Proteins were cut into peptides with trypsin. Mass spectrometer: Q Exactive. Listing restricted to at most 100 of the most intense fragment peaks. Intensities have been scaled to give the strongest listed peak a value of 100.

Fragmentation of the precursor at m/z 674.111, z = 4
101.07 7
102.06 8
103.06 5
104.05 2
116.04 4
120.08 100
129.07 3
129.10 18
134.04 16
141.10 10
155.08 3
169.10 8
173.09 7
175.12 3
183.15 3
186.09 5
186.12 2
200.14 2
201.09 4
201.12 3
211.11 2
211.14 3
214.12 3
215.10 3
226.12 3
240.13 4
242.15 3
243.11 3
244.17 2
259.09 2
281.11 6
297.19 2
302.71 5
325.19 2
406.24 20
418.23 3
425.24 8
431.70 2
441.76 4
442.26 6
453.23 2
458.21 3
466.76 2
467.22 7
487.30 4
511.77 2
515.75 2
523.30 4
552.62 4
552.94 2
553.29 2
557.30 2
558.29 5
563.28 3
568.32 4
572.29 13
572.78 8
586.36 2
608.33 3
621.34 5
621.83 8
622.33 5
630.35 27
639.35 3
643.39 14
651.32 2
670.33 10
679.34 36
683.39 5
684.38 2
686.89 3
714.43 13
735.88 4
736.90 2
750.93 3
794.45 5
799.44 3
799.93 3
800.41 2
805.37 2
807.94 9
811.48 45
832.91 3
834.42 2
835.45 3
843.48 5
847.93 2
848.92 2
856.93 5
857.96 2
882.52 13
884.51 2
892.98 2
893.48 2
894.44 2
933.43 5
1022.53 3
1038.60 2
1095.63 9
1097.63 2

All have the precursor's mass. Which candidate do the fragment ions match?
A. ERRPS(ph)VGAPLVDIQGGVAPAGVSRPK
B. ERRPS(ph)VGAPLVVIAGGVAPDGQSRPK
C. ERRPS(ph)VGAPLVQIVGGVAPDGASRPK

A - ERRPS(ph)VGAPLVDIQGGVAPAGVSRPK.

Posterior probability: 0.99
Peaks accounted for: y8 = 811.48; b12^2+ = 679.34; y20^3+ = 630.35; y8^2+ = 406.24; y1-18 = 129.10; y6 = 643.39; b10^2+ = 572.29; y9 = 882.52; y7 = 714.43; b12-18^2+ = 670.33; int. AP-28 = 141.10; b16-98^2+ = 807.94; y12 = 1095.63; int. AP = 169.10; a1 = 102.06; int. PLVD = 425.24; b11^2+ = 621.83; Q immonium = 101.07; b8^2+ = 467.22; b3 = 442.26; b16^2+ = 856.93; b8 = 933.43; y8-17 = 794.45; int. QG = 186.09; int. PAGVSR = 568.32; y9^2+ = 441.76; int. APA = 240.13; y4 = 487.30; b13^2+ = 735.88; b15^3+ = 552.62; b10-98^2+ = 523.30; int. GGV = 214.12; b13-98^2+ = 686.89; b8-98 = 835.45; int. PL-28 = 183.15; b8-98^2+ = 418.23; int. PL = 211.14; int. QGG = 243.11; b8-18^2+ = 458.21; b14-98^2+ = 750.93; b10-18^2+ = 563.28; int. GAP = 226.12; int. VD = 215.10; b5-98 = 608.33; int. GA = 129.07; int. IQ = 242.15; b12^3+ = 453.23; y5 = 586.36; b18-98^2+ isotope = 893.48; y11 = 1038.60; b16-18^2+ = 847.93; b7^2+ = 431.70; y2 = 244.17; b18-98^2+ = 892.98; b9^2+ = 515.75; b9-98^2+ = 466.76; b6 = 805.37; int. VGAP = 325.19